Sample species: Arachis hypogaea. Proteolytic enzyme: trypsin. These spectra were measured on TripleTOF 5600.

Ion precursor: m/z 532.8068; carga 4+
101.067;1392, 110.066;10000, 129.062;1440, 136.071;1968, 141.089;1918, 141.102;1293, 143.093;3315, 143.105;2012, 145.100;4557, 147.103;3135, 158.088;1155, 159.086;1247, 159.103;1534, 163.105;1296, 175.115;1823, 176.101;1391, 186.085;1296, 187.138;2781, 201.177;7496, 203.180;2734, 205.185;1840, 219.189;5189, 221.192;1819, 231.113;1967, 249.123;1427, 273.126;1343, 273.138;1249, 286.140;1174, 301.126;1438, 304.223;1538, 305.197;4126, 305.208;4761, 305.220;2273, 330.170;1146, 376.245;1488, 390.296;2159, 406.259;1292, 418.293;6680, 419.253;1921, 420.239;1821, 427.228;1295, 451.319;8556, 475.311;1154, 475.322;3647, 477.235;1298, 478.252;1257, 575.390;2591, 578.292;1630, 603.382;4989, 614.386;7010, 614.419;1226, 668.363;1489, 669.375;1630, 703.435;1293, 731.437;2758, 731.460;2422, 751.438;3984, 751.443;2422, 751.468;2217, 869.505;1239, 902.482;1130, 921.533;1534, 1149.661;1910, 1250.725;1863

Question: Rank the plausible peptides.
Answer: [iTRAQ8plex]-IGGAQFTLN[Deamidated]GIHYK[iTRAQ8plex], very likely

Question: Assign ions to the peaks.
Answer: 451.319 -> y1; 614.386 -> y2; 751.438 -> y3; 921.533 -> y5; 1149.661 -> y7; 1250.725 -> y8; 418.293 -> b1; 475.322 -> b2; 603.382 -> b4; 731.437 -> b5; 390.296 -> a1; 286.140 -> LN[Deamidated]G internal; 330.170 -> TLN[Deamidated] internal; 477.235 -> FTLN[Deamidated] internal